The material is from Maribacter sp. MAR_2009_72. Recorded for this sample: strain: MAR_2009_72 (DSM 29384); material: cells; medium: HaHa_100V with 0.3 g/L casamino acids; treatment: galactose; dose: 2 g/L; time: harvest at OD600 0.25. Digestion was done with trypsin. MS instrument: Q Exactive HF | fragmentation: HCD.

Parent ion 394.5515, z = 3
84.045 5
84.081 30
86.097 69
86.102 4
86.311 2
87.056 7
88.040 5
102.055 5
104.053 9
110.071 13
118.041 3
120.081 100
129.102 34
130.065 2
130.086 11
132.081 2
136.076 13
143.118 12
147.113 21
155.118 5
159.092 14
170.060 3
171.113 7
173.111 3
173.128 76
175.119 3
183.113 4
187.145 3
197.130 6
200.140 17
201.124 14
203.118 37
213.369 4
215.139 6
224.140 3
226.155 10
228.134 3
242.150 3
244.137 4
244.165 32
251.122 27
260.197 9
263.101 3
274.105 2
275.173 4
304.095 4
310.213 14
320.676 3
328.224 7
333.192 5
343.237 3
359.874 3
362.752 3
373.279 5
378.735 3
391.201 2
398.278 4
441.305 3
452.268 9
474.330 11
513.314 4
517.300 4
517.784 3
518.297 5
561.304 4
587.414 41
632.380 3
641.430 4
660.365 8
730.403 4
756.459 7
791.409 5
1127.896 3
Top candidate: FMFDKGLVPK
P(correct): 99%
Alternative assignments: nothing close
Calculated monoisotopic mass: 1180.6315 Da; Precursor error: +1.0 ppm; Matched intensity: 48%; Cleavages seen: 7 of 9; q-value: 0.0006; Order not fixed by the main ion series: K5-L7
Fragment matches:
ion	m/z
y1	147.113
y2	244.165
y3	343.237
y6	641.430
y7	756.459
y7 2+	378.735
y8 2+	452.268
y9 2+	517.784
y1-H2O	129.102
y1-NH3	130.086
y2-H2O	226.155
a2	251.122
int LVP	310.213
int KGLV	398.278
Imm-K-NH3	84.081
Imm-L/I	86.097
Imm-D	88.040
Imm-M	104.053
Imm-F	120.081